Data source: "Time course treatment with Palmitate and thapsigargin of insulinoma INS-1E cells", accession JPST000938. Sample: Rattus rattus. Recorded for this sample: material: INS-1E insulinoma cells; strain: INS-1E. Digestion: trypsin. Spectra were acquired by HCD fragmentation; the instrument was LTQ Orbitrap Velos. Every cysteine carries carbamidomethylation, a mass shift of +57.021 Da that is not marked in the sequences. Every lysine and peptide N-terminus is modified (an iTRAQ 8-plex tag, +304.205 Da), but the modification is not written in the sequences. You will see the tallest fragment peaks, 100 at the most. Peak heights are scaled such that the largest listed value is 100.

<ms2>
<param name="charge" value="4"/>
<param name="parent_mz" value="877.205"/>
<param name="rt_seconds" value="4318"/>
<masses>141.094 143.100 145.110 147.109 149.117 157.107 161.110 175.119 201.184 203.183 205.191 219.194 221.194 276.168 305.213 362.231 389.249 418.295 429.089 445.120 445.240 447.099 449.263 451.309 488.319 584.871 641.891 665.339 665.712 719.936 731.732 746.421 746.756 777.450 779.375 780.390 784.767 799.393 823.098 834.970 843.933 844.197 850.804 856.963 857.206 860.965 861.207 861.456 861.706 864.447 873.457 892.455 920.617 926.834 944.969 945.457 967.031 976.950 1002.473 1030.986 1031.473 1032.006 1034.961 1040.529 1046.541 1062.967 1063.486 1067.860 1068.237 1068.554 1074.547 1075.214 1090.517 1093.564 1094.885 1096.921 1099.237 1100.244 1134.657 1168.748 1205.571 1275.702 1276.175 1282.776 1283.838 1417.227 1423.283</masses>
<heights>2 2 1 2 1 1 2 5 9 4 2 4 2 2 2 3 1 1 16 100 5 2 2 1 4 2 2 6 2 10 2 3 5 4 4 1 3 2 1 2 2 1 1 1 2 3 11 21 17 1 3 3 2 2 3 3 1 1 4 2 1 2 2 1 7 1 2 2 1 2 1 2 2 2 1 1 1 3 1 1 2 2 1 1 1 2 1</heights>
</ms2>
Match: GSTDNLM[Oxidation]DDIERAVDDGVNTFKVLTR [near certain]
Monoisotopic mass: 3504.7980 Da | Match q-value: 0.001 | Measured neutral mass: 3504.791 Da | Residues whose order the peaks leave open: T3-D4, I10-E11, R12-V14, T20-F21
Fragment ions: 157.107 [y1-H2O+], 175.119 [y1+], 276.168 [y2+], 305.213 [intact tag], 362.231 [b1+], 389.249 [y3+], 449.263 [b2+], 488.319 [y4+], 584.871 [y7++], 641.891 [y8++], 665.339 [b4+], 665.712 [y15+++], 719.936 [y10++], 746.421 [y17+++], 746.756 [y17+++ isotope], 777.450 [y11++], 779.375 [b5+], 780.390 [b5+ isotope], 784.767 [y18+++], 823.098 [y19+++], 834.970 [y12++], 861.207 [parent-CH4SO++++], 861.456 [parent-CH4SO++++ isotope], 861.706 [parent-CH4SO++++ 2nd isotope], 892.455 [b6+], 920.617 [y5+], 976.950 [b15++], 1062.967 [b17++], 1090.517 [b8-CH4SO+], 1168.748 [y7+], 1205.571 [b9-CH4SO+], 1282.776 [y8+]